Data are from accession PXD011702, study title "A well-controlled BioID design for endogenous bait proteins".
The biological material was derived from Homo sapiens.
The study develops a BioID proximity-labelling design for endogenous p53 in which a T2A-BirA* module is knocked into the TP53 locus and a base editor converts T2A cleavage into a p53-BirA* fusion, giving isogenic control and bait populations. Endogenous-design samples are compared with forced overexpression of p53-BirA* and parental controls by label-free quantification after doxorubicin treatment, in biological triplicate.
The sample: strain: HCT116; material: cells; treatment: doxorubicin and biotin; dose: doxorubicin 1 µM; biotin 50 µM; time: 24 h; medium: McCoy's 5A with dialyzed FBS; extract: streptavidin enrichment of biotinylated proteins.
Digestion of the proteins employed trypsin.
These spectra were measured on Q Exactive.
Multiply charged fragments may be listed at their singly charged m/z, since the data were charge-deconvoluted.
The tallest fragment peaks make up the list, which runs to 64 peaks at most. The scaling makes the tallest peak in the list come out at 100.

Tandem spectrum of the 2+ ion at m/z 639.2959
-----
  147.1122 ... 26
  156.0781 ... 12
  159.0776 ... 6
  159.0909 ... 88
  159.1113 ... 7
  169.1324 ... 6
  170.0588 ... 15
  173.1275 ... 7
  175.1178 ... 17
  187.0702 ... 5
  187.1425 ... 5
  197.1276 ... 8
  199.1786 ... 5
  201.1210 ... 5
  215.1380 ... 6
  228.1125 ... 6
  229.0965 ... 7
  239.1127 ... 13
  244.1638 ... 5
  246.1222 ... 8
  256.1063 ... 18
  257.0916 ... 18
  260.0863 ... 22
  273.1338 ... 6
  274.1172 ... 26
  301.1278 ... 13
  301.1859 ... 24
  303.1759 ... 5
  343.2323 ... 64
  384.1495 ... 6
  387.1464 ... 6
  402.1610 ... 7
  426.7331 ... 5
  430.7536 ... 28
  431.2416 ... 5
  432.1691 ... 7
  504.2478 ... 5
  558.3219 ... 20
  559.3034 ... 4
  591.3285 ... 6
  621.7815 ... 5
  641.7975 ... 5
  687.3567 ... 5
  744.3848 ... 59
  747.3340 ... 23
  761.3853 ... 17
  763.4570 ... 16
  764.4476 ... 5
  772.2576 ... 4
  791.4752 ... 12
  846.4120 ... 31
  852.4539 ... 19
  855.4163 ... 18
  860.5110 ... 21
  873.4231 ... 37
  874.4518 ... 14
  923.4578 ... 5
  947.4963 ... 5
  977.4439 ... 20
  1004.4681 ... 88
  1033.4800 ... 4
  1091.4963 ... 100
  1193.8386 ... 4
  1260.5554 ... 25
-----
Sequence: WSMEGESQPVK
Chance of being right: 0.99
Close rivals: n/a
Mods: none
Molecular formula: C55H84N14O19S
Mass error: +1.1 ppm
Matched intensity: 54%
Backbone bonds with an ion: 8 of 10
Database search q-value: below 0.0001
Peptide ends: one end was not made by the enzyme
Order taken from the database: S7-Q8, P9-V10
Peak annotations:
147.1122 y1 +K
343.2323 y3 +PV
558.3219 y5 +SQ
687.3567 y6 +E
744.3848 y7 +G
873.4231 y8 +E
1004.4681 y9 +M
1091.4963 y10 +S
274.1172 b2 +WS
855.4163 y8-H2O
256.1063 b2-H2O
387.1464 b3-H2O
246.1222 a2
159.0776 internal EG-CO
169.1324 internal PV-CO
187.0702 internal EG
197.1276 internal PV
402.1610 internal GESQ
159.0909 W immonium